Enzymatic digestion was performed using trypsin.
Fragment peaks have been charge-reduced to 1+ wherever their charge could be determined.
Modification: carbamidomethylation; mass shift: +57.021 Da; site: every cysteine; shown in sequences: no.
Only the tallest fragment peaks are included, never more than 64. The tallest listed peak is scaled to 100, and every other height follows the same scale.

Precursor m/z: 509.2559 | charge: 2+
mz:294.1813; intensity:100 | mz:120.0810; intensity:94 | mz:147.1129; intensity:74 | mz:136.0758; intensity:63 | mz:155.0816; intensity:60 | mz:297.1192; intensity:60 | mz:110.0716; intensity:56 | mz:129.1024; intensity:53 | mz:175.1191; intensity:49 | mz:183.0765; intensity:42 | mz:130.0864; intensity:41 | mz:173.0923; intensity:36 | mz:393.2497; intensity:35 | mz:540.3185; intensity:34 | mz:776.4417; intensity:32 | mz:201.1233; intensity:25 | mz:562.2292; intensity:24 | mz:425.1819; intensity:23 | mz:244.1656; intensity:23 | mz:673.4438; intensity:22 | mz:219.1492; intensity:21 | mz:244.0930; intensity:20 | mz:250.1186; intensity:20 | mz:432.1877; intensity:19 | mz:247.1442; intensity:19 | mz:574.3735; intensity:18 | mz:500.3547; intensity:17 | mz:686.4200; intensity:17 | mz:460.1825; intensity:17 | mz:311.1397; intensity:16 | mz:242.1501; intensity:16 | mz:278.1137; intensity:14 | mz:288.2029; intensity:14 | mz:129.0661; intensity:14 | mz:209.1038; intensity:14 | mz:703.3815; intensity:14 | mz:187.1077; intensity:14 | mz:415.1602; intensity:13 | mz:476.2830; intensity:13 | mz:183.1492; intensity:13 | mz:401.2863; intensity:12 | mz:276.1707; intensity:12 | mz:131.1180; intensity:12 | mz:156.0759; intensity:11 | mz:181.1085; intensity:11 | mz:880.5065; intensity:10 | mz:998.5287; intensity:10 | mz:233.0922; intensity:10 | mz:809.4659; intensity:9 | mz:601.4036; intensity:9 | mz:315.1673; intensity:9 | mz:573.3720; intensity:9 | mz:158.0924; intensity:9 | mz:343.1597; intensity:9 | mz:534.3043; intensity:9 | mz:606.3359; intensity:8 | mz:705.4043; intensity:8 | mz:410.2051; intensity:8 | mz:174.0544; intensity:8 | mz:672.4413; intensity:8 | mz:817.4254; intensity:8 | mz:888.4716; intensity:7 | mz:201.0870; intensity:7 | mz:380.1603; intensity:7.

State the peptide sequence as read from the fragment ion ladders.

Precursor: m/z 509.2559; charge: 2+; neutral mass: 1016.497 Da.

Reading from the C-terminal end, the y series starts at water plus a proton (19.018):
y1 147.1129: +128.0951 = K
y2 294.1813: +147.0684 = F
y3 393.2497: +99.0684 = V
y4 540.3185: +147.0688 = F
y5 703.3815: +163.0630 = Y
y6 817.4254: +114.0439 = N
What remains between the final y ion and the whole peptide (MH+)? 200.08 = a gap that could be A + E

What the steps support is <gap 200.08>NYFVFK; they leave the rest open.

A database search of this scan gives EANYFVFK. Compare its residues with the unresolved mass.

EA weighs 200.080, for the gap of 200.08.
The whole peptide comes to 1016.497 Da, against 1016.497 measured.

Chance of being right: 99%
Labelled peaks: 294.1813 [y2]; 120.0810 [imm(F)]; 147.1129 [y1]; 136.0758 [imm(Y)]; 297.1192 [b3-H2O]; 129.1024 [y1-H2O]; 183.0765 [b2-H2O]; 130.0864 [y1-NH3]; 173.0923 [a2]; 393.2497 [y3]; 540.3185 [y4]; 425.1819 [internal NYF]; 219.1492 [internal FV-CO]; 250.1186 [internal NY-CO]; 247.1442 [internal FV]; 460.1825 [b4-H2O]; 311.1397 [internal YF]; 278.1137 [internal NY]; 703.3815 [y5]; 276.1707 [y2-H2O]; 410.2051 [internal YFV]; 817.4254 [y6]; 201.0870 [b2]